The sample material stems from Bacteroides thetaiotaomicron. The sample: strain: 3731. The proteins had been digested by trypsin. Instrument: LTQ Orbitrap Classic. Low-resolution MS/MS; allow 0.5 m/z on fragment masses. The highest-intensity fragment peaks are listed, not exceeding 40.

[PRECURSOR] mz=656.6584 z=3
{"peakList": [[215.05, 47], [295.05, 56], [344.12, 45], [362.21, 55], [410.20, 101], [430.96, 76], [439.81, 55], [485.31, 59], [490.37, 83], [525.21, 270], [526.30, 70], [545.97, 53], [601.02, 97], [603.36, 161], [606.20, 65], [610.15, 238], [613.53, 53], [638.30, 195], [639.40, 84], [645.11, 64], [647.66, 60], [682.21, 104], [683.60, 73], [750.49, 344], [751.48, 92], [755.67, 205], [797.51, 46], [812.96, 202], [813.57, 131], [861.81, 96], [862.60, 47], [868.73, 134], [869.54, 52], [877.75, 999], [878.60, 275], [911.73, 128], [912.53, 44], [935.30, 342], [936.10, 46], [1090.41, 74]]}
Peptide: VDEDFKEGGLQFIDEVK (almost certain)
Modifications: none; Elemental formula: C88H134N20O31; Monoisotopic mass: 1966.9524 Da; Matched intensity: 73%; Bonds covered: 13 of 16; Protein's organism: Bacteroides thetaiotaomicron; Precursor neutral mass: 1966.953 Da
Peak annotations:
* 215.05 = b2
* 344.12 = b3
* 439.81 = y7 2+
* 490.37 = y4
* 525.21 = y9 2+
* 545.97 = b10 2+
* 601.02 = b11-H2O 2+
* 603.36 = y5
* 606.20 = b5
* 610.15 = b11 2+
* 682.21 = y12 2+
* 683.60 = b12 2+
* 750.49 = y6
* 751.48 = y6 13C
* 755.67 = y13 2+
* 797.51 = b14 2+
* 812.96 = y14 2+
* 861.81 = b15 2+
* 868.73 = y15-H2O 2+
* 877.75 = y15 2+
* 911.73 = b16 2+
* 935.30 = y16 2+
* 1090.41 = b10